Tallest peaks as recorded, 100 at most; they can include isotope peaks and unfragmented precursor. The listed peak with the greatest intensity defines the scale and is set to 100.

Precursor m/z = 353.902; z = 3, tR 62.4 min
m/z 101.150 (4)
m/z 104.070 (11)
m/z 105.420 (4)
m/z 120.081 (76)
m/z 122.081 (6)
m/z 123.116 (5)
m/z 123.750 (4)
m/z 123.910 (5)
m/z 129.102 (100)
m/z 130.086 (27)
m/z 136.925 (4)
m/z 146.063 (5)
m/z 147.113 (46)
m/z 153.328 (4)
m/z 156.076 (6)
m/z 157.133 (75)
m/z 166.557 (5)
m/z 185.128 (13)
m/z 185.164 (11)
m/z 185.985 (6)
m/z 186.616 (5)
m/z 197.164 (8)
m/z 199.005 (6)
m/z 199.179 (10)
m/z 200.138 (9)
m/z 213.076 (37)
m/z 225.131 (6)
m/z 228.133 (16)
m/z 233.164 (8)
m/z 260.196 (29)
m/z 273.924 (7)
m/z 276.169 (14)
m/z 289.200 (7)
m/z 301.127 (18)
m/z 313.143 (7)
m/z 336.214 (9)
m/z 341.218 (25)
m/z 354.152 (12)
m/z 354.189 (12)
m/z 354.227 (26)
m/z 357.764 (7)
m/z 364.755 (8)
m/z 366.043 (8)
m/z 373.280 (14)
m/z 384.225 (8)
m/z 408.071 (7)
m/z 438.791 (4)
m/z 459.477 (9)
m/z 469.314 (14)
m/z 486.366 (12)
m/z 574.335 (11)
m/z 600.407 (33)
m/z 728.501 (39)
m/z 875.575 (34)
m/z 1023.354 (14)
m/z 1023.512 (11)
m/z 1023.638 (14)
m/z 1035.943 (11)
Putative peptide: ALFKNLLLK (99%)
Modified residues: none
Chemical formula: C52H90N12O11
Intensity explained: 63%
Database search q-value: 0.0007
Precursor neutral mass: 1058.684 Da
Order not shown by the fragments: A1-L2
Peak annotations:
120.081 → imm. F
129.102 → y1-H2O
130.086 → y1-NH3
147.113 → y1
157.133 → a2
185.128 → b2
200.138 → int(NL-CO)
228.133 → int(NL)
260.196 → y2
276.169 → int(FK)
341.218 → int(NLL)
364.755 → y6++
373.280 → y3
469.314 → int(KNLL)
486.366 → y4
574.335 → b5
600.407 → y5
728.501 → y6
875.575 → y7

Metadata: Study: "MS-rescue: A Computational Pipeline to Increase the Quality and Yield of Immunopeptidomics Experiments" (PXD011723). Species of origin: Homo sapiens. Sample conditions: strain: Jurkat; material: cells; health: T-cell acute lymphoblastic leukemia; treatment: lysis with sodium deoxycholate; dose: 0.25% (w/v); extract: HLA class I immunoprecipitation (W6/32); fraction: pooled odd fractions. The experiment did not involve protease digestion of the sample. For these measurements the instrument was Orbitrap Fusion Lumos.